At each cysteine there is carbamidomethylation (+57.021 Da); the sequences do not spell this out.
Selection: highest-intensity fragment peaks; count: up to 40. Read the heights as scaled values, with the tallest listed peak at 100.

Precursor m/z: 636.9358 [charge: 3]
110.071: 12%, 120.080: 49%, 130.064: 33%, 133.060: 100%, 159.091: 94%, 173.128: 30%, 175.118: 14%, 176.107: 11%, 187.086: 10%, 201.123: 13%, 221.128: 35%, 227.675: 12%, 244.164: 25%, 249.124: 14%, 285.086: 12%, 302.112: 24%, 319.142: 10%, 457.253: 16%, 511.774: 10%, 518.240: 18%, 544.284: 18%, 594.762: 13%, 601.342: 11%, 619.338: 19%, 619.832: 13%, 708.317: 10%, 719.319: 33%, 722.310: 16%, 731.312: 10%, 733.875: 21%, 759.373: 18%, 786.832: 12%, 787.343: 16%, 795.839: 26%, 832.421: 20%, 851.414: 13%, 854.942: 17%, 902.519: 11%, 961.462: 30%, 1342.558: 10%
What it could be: {"FTDDDKTDHLSWEWN": "85%"}
Bond coverage: 6 of 14
Protein: Rho GDP-dissociation inhibitor 1 (ARHGDIA, P52565)
Protein's organism: Homo sapiens
Cleavage: one end was not made by the enzyme
Order taken from the database: F1-T2, D3-K6, T7-L10, S11-W12
Peak annotations:
- y1, 133.060
- W immonium, 159.091
- F immonium, 120.080
- a2, 221.128
- internal LS-CO, 173.128
- b13(2+), 795.839
- y2-NH3, 302.112
- b6, 722.310
- b2, 249.124
- b10(2+), 594.762
- internal LS, 201.123
- b13-H2O(2+), 786.832
- H immonium, 110.071
- y2, 319.142
- b12(2+), 731.312

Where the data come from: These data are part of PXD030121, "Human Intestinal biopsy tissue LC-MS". Sample organism: Homo sapiens. Biopsy ground in liquid nitrogen, TCA/acetone precipitation, urea solubilisation, reduction/alkylation, trypsin digestion; EASY-nLC 1200 nanoflow LC, Orbitrap Exploris 480, label-free. Sample conditions: material: colon biopsy tissue; clinical group: severe ulcerative colitis; treatment: none (no infliximab history). Proteins were proteolysed with trypsin. Instrument and fragmentation method: Orbitrap Exploris 480, HCD.